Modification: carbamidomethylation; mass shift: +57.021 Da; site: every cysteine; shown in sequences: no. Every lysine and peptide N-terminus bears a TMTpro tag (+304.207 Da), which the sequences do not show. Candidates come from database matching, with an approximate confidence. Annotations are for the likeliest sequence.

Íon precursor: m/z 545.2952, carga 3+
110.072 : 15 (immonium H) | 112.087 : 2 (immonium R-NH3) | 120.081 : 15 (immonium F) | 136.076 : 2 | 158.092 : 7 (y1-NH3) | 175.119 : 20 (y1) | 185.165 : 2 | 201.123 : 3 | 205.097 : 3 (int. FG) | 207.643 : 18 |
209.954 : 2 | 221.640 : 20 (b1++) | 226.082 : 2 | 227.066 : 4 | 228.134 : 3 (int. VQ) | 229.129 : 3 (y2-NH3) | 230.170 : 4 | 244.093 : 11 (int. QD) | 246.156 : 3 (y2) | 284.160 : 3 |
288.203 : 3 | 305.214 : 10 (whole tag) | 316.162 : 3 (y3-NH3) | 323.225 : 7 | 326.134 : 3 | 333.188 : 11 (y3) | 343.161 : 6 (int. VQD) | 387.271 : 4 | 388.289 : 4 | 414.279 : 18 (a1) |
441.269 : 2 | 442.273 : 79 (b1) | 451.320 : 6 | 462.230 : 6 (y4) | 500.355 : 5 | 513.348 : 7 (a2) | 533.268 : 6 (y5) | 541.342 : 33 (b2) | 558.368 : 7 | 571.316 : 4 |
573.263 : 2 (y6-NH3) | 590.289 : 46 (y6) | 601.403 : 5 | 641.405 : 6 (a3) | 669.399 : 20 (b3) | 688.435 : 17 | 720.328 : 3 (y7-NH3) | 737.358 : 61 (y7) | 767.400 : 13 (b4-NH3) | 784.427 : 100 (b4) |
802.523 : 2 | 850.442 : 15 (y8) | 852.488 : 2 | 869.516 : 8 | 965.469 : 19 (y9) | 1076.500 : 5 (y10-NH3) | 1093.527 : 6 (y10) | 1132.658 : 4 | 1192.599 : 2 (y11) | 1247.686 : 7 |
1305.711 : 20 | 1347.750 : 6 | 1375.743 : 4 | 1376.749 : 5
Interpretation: HVQDIFGAESAR
Assignment confidence: probable, 90%
PTMs: only the fixed ones
Calculated mass: 1632.8545 Da
Precursor mass error: +5.7 ppm
Intensity explained: 78%
Backbone bonds with an ion: 11 of 11
Protein's organism: Python bivittatus

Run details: Origin (species): Python bivittatus. The proteins were cleaved with trypsin. The mass spectrometer used for acquisition was Q Exactive HF-X. Fragment peaks have been charge-reduced to 1+ wherever their charge could be determined.